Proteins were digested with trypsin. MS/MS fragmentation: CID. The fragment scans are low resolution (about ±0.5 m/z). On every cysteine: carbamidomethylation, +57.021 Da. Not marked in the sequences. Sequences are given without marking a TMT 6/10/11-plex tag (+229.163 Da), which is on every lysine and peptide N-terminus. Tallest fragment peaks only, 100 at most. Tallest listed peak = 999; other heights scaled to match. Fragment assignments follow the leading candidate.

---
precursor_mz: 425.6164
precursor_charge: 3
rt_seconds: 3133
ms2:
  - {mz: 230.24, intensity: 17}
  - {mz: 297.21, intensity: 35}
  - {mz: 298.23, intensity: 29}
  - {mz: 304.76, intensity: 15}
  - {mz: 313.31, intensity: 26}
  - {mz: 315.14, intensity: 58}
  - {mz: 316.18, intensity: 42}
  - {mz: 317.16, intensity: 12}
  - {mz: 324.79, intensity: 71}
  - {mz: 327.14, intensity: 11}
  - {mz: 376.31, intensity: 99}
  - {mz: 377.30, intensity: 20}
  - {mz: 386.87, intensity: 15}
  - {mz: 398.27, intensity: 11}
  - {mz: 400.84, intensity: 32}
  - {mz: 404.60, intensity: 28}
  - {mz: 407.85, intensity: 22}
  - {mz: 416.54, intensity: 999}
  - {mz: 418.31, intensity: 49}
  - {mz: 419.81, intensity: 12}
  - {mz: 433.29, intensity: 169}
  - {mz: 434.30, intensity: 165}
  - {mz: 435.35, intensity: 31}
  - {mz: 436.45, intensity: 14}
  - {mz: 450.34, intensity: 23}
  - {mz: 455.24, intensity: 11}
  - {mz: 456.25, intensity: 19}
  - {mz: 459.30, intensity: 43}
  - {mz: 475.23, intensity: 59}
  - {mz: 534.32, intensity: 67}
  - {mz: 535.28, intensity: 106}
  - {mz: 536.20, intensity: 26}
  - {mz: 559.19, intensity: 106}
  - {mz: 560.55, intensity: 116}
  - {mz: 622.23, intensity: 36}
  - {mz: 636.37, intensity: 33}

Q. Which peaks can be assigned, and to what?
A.
m/z 416.54: y(5)(2+)
m/z 376.31: y(1)
m/z 475.23: y(2)
m/z 622.23: y(3)
m/z 400.84: b(5)(2+)
m/z 450.34: b(6)(2+)
m/z 377.30: y(1) 13C

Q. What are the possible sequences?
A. RGPIFVK [0.95]

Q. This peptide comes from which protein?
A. Adenylate cyclase type 3 (Adcy3, Q8VHH7), residues 1104 to 1110.

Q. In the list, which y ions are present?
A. y1, y2, y3 and y5.

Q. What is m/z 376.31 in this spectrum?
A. m/z 376.31: y(1), the last residue (K), charge 1+.

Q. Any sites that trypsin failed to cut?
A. Missed cleavage count: 1; located after R1.